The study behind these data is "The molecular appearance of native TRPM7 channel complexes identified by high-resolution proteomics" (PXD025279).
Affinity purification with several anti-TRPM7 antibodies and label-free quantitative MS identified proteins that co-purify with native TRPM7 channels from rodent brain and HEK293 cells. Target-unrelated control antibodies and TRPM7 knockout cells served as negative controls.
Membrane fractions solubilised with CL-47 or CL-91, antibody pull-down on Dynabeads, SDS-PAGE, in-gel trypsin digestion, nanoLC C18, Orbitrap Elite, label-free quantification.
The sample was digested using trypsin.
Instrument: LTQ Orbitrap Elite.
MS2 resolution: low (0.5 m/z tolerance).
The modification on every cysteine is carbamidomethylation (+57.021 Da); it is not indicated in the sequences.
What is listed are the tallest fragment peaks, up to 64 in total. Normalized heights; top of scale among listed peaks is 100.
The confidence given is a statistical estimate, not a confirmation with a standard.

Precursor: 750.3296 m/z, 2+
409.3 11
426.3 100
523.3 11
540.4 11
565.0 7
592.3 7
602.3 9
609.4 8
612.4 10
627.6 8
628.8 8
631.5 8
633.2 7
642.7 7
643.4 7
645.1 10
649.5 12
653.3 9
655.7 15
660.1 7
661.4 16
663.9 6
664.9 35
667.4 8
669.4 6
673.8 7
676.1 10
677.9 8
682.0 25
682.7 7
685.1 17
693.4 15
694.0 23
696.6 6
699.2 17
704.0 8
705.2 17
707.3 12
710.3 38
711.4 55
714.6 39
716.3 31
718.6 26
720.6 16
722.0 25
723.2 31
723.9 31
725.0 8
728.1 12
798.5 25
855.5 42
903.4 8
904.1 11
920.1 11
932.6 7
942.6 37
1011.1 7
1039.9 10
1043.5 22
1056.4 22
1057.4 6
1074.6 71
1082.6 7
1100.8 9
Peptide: NGPMGTSGSP[Oxidation]GDPGPR
Confidence: 70%
Next best: -
Measured neutral mass: 1498.645 Da
Assignments: y(4)-NH3 409.3, y(4) 426.3, y(5)-H2O 523.3, b(6)-H2O 540.4, y(14)(2+) 664.9, y(7)-H2O or y(15)(2+) 693.4, y(7) 711.4, y(8) 798.5, y(9) 855.5, y(10) 942.6, y(11) 1043.5, b(12)-H2O 1056.4, b(12) 1074.6, y(12)-H2O 1082.6, y(12) 1100.8